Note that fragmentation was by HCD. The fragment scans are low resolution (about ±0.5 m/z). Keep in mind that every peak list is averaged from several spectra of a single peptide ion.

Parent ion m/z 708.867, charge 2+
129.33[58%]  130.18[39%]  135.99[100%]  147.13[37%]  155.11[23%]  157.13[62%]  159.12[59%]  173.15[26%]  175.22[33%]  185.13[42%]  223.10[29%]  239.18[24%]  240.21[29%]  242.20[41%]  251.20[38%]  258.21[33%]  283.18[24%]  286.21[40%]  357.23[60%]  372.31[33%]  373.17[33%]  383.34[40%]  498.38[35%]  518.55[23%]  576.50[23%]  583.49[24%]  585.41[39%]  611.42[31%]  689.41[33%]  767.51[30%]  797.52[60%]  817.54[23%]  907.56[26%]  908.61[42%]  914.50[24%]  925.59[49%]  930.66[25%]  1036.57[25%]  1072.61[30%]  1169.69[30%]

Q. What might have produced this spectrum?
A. YSLQQWIDHVK, probability 99%

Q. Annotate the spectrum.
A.
147.13 → y1
159.12 → imm(W)
223.10 → a2
251.20 → b2
383.34 → y3
498.38 → y4
518.55 → y8-H2O²⁺
611.42 → y5
797.52 → y6
907.56 → y7-H2O
925.59 → y7
1036.57 → y8-NH3

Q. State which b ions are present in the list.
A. b2.

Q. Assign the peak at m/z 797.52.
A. m/z 797.52 is labelled y6, which refers to the last 6 residues (WIDHVK), charge 1+.

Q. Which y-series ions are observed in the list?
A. y1, y3, y4, y5, y6 and y7.